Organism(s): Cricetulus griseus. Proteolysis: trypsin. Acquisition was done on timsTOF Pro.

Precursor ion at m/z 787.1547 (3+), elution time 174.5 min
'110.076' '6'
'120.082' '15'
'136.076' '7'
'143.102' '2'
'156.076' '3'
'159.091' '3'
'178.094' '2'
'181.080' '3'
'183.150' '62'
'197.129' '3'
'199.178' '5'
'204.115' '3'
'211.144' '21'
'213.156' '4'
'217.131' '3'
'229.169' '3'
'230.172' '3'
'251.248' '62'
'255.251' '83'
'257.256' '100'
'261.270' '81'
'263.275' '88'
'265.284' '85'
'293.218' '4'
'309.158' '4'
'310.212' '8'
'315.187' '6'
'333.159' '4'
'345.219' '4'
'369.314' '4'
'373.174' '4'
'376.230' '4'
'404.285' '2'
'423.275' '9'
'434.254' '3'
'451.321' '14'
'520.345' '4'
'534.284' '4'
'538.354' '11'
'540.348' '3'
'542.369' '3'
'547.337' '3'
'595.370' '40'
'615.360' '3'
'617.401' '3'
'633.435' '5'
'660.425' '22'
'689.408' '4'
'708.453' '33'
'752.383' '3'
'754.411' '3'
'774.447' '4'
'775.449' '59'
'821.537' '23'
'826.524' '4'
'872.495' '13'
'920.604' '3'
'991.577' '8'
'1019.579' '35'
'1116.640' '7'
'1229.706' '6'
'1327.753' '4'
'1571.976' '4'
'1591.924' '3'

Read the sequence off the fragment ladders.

The precursor at m/z 787.1547, charge 3+, has a neutral mass of 2358.442 Da.

Here is the y series, read from the C-terminus and starting from water plus a proton (19.018):
y1 451.321: +432.303 = K(+304.21)
y2 538.354: +87.033 = S
y3 595.370: +57.016 = G
y4 708.453: +113.083 = L/I
y5 821.537: +113.084 = L/I
y6 920.604: +99.067 = V
From the end of the y ladder to the whole peptide (MH+): 1438.85 = a stretch of undetermined residues

Beginning at a proton (1.007), read the b ions from the N-terminus:
b1 434.254: +433.247 = E with the terminal +304.21
b2 547.337: +113.083 = L/I
b3 660.425: +113.088 = L/I
b4 775.449: +115.024 = D
b5 872.495: +97.046 = P
b6 1019.579: +147.084 = F
b8 1229.706: +210.127 = a gap, perhaps L/I + P

Between the cleavages of b 1229.706 and y 920.604, by the precursor mass: 210.15 = a gap, perhaps L/I + P

Sequence with mass gaps: (+304.21)-ELLDPF<gap 210.127><gap 210.15>VLLGSK(+304.21). L stands for leucine or isoleucine, which have the same mass.

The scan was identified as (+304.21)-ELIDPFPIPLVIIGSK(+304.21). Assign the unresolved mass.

210.127 = PI (calculated 210.137)
210.15 = PL (calculated 210.137)
Its calculated mass is 2358.442 Da, and the precursor gives 2358.442.

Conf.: 99%
Peak assignments: {"120.082": "imm F", "310.212": "PLV internal", "434.254": "b1", "451.321": "y1", "520.345": "y2-H2O", "538.354": "y2", "547.337": "b2", "595.370": "y3", "633.435": "PIPLVI internal", "660.425": "b3", "708.453": "y4", "775.449": "b4", "821.537": "y5", "872.495": "b5", "920.604": "y6", "991.577": "a6", "1019.579": "b6", "1229.706": "b8"}